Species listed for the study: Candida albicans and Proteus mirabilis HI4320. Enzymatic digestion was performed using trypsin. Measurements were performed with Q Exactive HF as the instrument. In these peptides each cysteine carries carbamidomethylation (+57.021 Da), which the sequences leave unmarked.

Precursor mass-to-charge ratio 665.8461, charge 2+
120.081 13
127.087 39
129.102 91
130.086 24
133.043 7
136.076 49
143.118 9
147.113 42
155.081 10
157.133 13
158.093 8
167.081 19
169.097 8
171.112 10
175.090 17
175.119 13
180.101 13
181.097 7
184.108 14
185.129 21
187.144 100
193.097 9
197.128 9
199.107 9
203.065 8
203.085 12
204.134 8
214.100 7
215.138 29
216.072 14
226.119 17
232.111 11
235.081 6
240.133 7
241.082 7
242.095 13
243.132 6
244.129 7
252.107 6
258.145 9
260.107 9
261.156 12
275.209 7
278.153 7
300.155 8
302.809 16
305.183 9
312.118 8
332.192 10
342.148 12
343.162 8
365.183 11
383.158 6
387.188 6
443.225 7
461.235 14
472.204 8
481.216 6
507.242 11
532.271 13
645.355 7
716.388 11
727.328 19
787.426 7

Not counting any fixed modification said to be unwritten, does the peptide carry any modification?
No.

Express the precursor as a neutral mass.
1329.678 Da = 2 × (m/z − 1.00728).

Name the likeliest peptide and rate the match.
TLEEAAALAEANK (99%)

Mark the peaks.
187.144 [a(2)] | 129.102 [y(1)-H2O] | 147.113 [y(1)] | 215.138 [b(2)] | 130.086 [y(1)-NH3] | 461.235 [y(4)] | 532.271 [y(5)] | 261.156 [y(2)] | 716.388 [y(7)] | 332.192 [y(3)] | 197.128 [b(2)-H2O] | 343.162 [int. EAAA] | 244.129 [y(2)-NH3] | 443.225 [y(4)-H2O] | 645.355 [y(6)] | 787.426 [y(8)]

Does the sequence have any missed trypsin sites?
Count: 0.

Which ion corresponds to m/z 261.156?
m/z 261.156 corresponds to y(2), i.e. the last 2 residues (NK), charge 1+.

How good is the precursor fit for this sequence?
Error 0.0 ppm vs. calculated m/z 665.8461.

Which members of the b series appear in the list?
b2.